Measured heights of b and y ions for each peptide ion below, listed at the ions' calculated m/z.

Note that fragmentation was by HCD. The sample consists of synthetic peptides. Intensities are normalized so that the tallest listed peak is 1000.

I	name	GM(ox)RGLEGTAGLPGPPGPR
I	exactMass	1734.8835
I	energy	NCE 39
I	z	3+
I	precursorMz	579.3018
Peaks
'175.119': 28 y1
'213.627': 17 y4²⁺
'262.153': 229 y5²⁺
'272.172': 15 y2
'290.664': 5 y6²⁺
'329.193': 19 y3
'330.660': 3 b6²⁺
'339.190': 126 y7²⁺
'359.171': 4 b7²⁺
'361.165': 12 b3
'409.695': 6 b8²⁺
'418.187': 8 b4
'426.246': 177 y4
'473.724': 3 b10²⁺
'523.299': 140 y5
'531.271': 17 b5
'580.320': 284 y6
'677.373': 1000 y7
'704.356': 4 b15²⁺
'717.335': 26 b7
'766.421': 12 y16²⁺
'781.393': 5 b17²⁺
'790.457': 8 y8
'818.383': 20 b8
'847.478': 61 y9
'889.420': 9 b9
'946.441': 152 b10
'1059.525': 15 b11
'1076.585': 3 y12
$$$$

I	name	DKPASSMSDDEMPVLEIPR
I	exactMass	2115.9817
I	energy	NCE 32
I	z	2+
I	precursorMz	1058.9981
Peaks
'175.119': 122 y1
'244.129': 75 b2
'272.172': 343 y2
'385.256': 291 y3
'412.219': 72 b4
'499.251': 52 b5
'514.298': 204 y4
'586.283': 46 b6
'627.382': 235 y5
'717.324': 59 b7
'823.504': 850 y7
'919.383': 120 b9
'937.437': 1000 y17²⁺
'954.544': 392 y8
'1001.485': 238 y18²⁺
'1034.410': 58 b10
'1083.587': 370 y9
'1163.452': 34 b11
'1198.614': 406 y10
'1294.493': 86 b12
'1313.641': 288 y11
'1400.673': 760 y12
'1531.713': 376 y13
'1618.745': 505 y14
'1705.777': 419 y15
'1776.814': 197 y16
'1873.867': 224 y17
$$$$

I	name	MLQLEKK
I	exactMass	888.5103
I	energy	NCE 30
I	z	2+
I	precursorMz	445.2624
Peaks
'147.113': 645 y1
'245.132': 274 b2
'275.208': 538 y2
'323.200': 58 y5²⁺
'373.190': 297 b3
'379.742': 267 y6²⁺
'404.250': 200 y3
'517.334': 502 y4
'645.393': 1000 y5
'758.477': 717 y6
$$$$

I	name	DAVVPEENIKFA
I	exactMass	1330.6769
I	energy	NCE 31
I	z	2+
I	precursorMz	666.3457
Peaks
'187.071': 462 b2
'237.123': 65 y2
'286.140': 1000 b3
'365.218': 96 y3
'385.208': 75 b4
'474.245': 205 y8²⁺
'478.302': 20 y4
'523.779': 54 y9²⁺
'592.345': 29 y5
'721.388': 55 y6
'850.430': 31 y7
'947.483': 774 y8
'1046.552': 156 y9
$$$$